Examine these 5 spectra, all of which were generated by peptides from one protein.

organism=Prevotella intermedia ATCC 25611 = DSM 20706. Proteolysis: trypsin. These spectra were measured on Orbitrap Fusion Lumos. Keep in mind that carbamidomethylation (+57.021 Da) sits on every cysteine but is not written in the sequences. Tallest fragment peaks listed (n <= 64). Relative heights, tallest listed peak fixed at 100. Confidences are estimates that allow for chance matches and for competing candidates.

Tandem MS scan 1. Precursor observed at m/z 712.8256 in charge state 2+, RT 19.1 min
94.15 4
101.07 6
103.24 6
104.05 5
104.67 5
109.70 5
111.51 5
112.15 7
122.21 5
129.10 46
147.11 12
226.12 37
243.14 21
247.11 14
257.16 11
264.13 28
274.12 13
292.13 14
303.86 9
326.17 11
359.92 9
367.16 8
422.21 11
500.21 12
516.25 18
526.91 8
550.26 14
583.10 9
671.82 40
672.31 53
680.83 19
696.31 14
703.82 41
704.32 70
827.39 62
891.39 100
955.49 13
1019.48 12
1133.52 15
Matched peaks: 101.07: a1 | 129.10: y1-H2O | 147.11: y1 | 243.14: internal NK | 257.16: y2-H2O | 264.13: a2 | 274.12: b2-H2O | 292.13: b2 | 422.21: y3 | 516.25: b4-H2O | 550.26: y4 | 680.83: p-CH4SO++ | 703.82: p-H2O++ | 704.32: p-NH3++ | 827.39: y7-CH4SO | 891.39: y7 | 1019.48: y8 | 1133.52: y9
Best match: QYNKPEDQM(ox)QK
Confidence in the match: confident, 99%

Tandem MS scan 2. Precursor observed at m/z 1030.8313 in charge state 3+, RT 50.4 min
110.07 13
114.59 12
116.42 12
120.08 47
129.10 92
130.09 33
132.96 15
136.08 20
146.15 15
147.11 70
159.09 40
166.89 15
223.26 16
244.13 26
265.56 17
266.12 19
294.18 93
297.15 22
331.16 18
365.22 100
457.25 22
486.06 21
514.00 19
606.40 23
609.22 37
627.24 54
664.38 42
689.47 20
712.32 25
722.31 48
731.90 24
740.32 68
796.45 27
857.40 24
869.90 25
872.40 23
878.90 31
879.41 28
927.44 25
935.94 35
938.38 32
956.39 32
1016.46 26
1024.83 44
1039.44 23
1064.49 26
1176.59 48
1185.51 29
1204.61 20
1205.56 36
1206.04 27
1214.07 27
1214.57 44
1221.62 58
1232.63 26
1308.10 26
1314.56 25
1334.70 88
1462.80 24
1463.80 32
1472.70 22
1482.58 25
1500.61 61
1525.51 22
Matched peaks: 110.07: immonium H | 120.08: immonium F | 129.10: y1-H2O | 130.09: y1-NH3 | 147.11: y1 | 159.09: immonium W | 244.13: internal DK | 294.18: y2 | 365.22: y3 | 609.22: b6-H2O | 627.24: b6 | 664.38: y5 | 712.32: a7 | 722.31: b7-H2O | 731.90: y12++ | 740.32: b7 | 869.90: b16-H2O++ | 878.90: b16++ | 938.38: b9-H2O | 956.39: b9 | 1024.83: p-H2O+++ | 1039.44: b10-H2O | 1064.49: b19++ | 1185.51: b11 | 1205.56: b22-NH3++ | 1214.07: b22++ | 1214.57: b22++ isotope | 1221.62: y10 | 1232.63: y21++ | 1334.70: y11 | 1462.80: y12 | 1463.80: y12 isotope | 1472.70: b26++ | 1482.58: b14-H2O | 1500.61: b14
Best match: EGSTDHLSETQEADKKIEEALDWIAFK
Confidence in the match: confident, 99%

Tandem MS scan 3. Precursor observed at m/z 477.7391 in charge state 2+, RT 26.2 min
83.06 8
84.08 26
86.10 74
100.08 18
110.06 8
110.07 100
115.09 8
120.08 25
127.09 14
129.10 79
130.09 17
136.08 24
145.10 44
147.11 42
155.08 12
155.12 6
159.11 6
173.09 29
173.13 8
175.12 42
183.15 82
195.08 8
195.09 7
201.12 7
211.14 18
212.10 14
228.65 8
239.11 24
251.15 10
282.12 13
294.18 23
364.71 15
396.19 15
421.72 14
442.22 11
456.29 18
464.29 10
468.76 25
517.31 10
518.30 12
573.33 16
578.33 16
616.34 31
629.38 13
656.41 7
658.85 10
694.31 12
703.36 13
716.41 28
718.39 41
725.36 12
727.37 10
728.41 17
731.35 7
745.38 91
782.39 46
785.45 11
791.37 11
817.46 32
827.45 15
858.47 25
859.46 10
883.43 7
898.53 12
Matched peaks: 84.08: immonium K-NH3 | 86.10: immonium L/I | 120.08: immonium F | 129.10: y1-H2O | 130.09: y1-NH3 | 145.10: a2 | 147.11: y1 | 155.08: b2-H2O | 173.09: b2 | 212.10: b3-H2O | 294.18: y2 | 442.22: y8++ | 464.29: y4 | 578.33: y5 | 718.39: y7-CH4SO | 725.36: y6 | 782.39: y7 | 883.43: y8
Best match: ATGM(ox)NGLFK
Confidence in the match: confident, 99%

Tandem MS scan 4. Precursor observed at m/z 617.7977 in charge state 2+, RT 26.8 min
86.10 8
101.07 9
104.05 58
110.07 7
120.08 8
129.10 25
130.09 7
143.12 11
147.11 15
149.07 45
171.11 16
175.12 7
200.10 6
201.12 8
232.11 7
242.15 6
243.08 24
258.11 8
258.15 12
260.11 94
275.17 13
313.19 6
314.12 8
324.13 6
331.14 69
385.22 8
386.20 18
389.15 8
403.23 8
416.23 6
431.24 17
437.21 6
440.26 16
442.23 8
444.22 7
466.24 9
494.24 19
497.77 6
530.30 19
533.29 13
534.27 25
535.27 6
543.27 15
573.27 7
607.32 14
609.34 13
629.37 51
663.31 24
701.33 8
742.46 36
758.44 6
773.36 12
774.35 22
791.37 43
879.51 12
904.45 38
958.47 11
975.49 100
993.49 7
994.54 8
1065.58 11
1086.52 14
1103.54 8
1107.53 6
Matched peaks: 86.10: immonium L/I | 101.07: immonium Q | 104.05: immonium M | 129.10: y1-H2O | 130.09: y1-NH3 | 147.11: y1 | 200.10: internal QA | 232.11: a2 | 243.08: b2-NH3 | 258.11: internal QE | 258.15: y2-NH3 | 260.11: b2 | 275.17: y2 | 313.19: internal QAI | 314.12: b3-NH3 | 331.14: b3 | 385.22: y3-H2O | 386.20: y3-NH3 | 389.15: internal QEM | 403.23: y3 | 416.23: a4 | 442.23: internal AIQE | 444.22: b4 | 534.27: y4 | 543.27: y9-H2O++ | 663.31: y5 | 701.33: b6 | 773.36: y6-H2O | 774.35: y6-NH3 | 791.37: y6 | 904.45: y7 | 958.47: y8-NH3 | 975.49: y8 | 1086.52: y9-NH3 | 1103.54: y9
Best match: MQAIQEMQQK
Confidence in the match: confident, 99%
Likely interfering peptide: AVADHIVVGAGAR (2+), giving 171.11: b2 | 175.12: y1 | 242.15: b3 | 431.24: y5 | 494.24: b5 | 530.30: y6 | 607.32: b6 | 629.37: y7 | 742.46: y8 | 879.51: y9 | 994.54: y10 | 1065.58: y11

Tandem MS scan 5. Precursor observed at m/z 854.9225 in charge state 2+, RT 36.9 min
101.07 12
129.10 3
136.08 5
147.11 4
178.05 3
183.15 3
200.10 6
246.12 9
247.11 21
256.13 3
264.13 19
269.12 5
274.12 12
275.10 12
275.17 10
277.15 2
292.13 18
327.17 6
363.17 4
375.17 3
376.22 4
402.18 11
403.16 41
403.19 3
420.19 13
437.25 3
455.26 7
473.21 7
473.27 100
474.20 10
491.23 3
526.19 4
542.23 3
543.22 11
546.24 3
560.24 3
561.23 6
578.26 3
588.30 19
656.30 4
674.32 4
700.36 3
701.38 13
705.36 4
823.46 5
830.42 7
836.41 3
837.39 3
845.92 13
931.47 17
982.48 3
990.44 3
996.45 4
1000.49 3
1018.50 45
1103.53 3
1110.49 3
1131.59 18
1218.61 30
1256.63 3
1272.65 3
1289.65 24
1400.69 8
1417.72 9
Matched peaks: 101.07: a1 | 129.10: y1-H2O | 136.08: immonium Y | 147.11: y1 | 200.10: internal QA | 256.13: internal PTG | 264.13: a2 | 274.12: b2-H2O | 275.10: b2-NH3 | 275.17: y3 | 292.13: b2 | 327.17: internal PTGA | 363.17: internal YQA | 376.22: y4 | 402.18: b3-H2O | 403.16: b3-NH3 | 420.19: b3 | 455.26: y5-H2O | 473.21: b4-H2O | 473.27: y5 | 474.20: b4-NH3 | 491.23: b4 | 560.24: b5-H2O | 561.23: b5-NH3 | 578.26: b5 | 588.30: y6 | 674.32: b6-NH3 | 700.36: y14-H2O++ | 701.38: y7 | 830.42: y8 | 845.92: p-H2O++ | 931.47: y9 | 990.44: b9-H2O | 1000.49: y10-H2O | 1018.50: y10 | 1103.53: b10-H2O | 1131.59: y11 | 1218.61: y12 | 1289.65: y13 | 1400.69: y14-NH3 | 1417.72: y14
Best match: QYQASLSTELDPTGAK
Confidence in the match: confident, 99%

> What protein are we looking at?
Membrane protein insertase YidC (yidC, A0A2D3L8E2).

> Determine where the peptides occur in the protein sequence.
ATGMNGLFK (195-203), EGSTDHLSETQEADKKIEEALDWIAFK (239-265), QYQASLSTELDPTGAK (299-314), QYNKPEDQMQK (419-429), MQAIQEMQQK (613-622).

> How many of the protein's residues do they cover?
73 of its 638 residues (11%).